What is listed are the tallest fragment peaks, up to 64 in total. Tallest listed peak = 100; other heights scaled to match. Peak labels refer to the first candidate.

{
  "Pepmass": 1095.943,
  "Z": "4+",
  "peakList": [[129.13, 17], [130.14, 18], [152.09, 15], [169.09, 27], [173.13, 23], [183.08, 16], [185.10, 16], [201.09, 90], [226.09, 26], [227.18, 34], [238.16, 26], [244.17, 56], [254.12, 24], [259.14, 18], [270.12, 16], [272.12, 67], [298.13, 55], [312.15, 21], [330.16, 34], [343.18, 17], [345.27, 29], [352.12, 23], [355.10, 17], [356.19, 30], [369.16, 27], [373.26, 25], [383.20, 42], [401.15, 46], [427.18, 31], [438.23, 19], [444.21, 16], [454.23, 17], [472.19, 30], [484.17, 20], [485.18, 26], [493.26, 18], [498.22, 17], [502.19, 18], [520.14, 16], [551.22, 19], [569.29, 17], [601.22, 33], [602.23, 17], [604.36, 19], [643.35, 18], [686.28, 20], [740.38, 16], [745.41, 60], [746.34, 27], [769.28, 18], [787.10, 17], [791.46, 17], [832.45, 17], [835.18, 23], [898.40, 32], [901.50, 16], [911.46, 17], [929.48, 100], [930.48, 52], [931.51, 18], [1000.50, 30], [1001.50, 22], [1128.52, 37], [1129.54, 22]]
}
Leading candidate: no reliable match
Measured neutral mass: 4379.743 Da

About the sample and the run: Biological source: Mus musculus. Instrument = Orbitrap Fusion Lumos. The fragment scans are low resolution (about ±0.5 m/z).